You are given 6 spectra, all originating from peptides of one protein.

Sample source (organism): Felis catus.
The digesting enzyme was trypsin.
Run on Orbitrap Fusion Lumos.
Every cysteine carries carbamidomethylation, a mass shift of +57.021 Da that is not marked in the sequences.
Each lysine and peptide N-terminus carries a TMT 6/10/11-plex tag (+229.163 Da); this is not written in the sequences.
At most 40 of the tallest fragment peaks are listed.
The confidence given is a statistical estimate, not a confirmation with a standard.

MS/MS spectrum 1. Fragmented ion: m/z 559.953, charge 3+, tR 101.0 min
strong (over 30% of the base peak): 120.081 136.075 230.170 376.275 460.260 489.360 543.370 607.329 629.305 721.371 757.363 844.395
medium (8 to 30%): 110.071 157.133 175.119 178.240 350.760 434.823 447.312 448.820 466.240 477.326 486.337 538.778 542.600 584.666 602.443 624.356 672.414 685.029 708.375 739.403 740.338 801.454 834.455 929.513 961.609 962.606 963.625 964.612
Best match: TEFNLSQYYQR
Match probability: 99%
Peak annotations: 721.371 -> b4, 844.395 -> y6, 136.075 -> immonium Y, 629.305 -> y4, 460.260 -> b2, 120.081 -> immonium F, 757.363 -> y5, 607.329 -> b3, 230.170 -> cleaved tag, 175.119 -> y1, 466.240 -> y3, 834.455 -> b5, 740.338 -> y5-NH3
Another precursor seems to contribute: TIVEEQM[Oxidation]ILK/3 at m/z 560.00, with 376.275 -> y1, 489.360 -> y2, 543.370 -> b3, 602.443 -> y3, 672.414 -> b4, 801.454 -> b5, 929.513 -> b6

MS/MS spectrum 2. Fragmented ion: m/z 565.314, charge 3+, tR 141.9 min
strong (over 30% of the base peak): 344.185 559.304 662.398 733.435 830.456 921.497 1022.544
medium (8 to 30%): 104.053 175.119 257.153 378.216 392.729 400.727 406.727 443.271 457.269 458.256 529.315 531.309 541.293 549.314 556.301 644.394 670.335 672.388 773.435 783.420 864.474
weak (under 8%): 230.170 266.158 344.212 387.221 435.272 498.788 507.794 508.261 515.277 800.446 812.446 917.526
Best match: GGNTLTGMALNFIR
Match probability: 99%
Peak annotations: 559.304 -> b4, 1022.544 -> y9, 733.435 -> y6, 921.497 -> y8, 830.456 -> b7, 662.398 -> y5, 458.256 -> b3, 549.314 -> y4, 531.309 -> a4, 672.388 -> b5, 541.293 -> b4-H2O, 864.474 -> y7, 175.119 -> y1, 104.053 -> immonium M, 773.435 -> b6, 644.394 -> a5, 230.170 -> cleaved tag, 344.212 -> b2, 812.446 -> b7-H2O, 435.272 -> y3

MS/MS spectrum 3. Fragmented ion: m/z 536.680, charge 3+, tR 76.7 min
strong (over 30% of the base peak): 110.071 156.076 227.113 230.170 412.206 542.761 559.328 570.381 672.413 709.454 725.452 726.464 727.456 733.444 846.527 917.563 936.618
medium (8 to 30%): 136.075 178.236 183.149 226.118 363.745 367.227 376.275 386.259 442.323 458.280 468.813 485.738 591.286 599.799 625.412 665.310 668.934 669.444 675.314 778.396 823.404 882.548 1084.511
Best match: EVTLPLPKPR
Match probability: 99%
Peak annotations: 672.413 -> b4, 936.618 -> y6, 559.328 -> b3, 230.170 -> cleaved tag, 709.454 -> y4-NH3, 468.813 -> y6^2, 668.934 -> b8^2, 458.280 -> b2, 363.745 -> y4^2, 625.412 -> y9^2, 882.548 -> b6

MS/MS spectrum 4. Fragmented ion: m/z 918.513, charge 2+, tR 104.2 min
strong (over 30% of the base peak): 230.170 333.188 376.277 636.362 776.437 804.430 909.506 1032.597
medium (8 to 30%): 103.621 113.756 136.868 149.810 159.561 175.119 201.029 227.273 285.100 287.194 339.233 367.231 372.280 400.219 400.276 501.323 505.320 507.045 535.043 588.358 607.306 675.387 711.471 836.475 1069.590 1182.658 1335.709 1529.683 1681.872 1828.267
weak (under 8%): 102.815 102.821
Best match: GLTSSEPVSIMEK
Match probability: 99%
Peak annotations: 230.170 -> cleaved tag, 804.430 -> b6, 1032.597 -> y7, 909.506 -> parent-H2O^2, 376.277 -> y1, 636.362 -> y3, 776.437 -> a6, 588.358 -> b4, 836.475 -> y5, 400.276 -> b2, 372.280 -> a2, 501.323 -> b3, 675.387 -> b5, 1335.709 -> y10, 1182.658 -> b10-H2O, 505.320 -> y2, 287.194 -> b1

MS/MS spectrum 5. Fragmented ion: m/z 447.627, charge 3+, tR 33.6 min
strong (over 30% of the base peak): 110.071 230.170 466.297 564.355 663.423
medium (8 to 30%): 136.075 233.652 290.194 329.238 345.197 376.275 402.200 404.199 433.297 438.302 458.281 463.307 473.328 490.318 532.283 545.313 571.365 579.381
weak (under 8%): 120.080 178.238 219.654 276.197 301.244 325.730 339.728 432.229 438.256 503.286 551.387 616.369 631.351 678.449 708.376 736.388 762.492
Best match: VHIVVTSK
Match probability: 99%
Peak annotations: 466.297 -> b2, 564.355 -> y3, 110.071 -> immonium H, 230.170 -> cleaved tag, 663.423 -> y4, 376.275 -> y1, 463.307 -> y2, 579.381 -> b3, 329.238 -> b1, 290.194 -> b3^2, 233.652 -> b2^2, 438.302 -> a2, 678.449 -> b4, 762.492 -> y5, 301.244 -> a1, 551.387 -> a3, 339.728 -> b4^2

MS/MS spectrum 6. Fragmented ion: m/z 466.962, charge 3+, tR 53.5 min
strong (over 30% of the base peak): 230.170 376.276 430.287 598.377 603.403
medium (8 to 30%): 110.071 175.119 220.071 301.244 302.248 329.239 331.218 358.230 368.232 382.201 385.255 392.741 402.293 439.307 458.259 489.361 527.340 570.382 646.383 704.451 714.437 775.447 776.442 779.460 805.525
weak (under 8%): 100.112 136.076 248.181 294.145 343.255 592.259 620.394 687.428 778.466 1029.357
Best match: TVPAPTNLK
Match probability: 99%
Peak annotations: 430.287 -> b2, 598.377 -> b4, 376.276 -> y1, 230.170 -> cleaved tag, 603.403 -> y3, 704.451 -> y4, 570.382 -> a4, 489.361 -> y2, 331.218 -> b1, 402.293 -> a2, 527.340 -> b3, 392.741 -> y5-NH3^2, 687.428 -> y4-NH3, 778.466 -> b6-H2O

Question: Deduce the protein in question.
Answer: Collagen type XII alpha 1 chain (COL12A1, A0ABI7XGY5).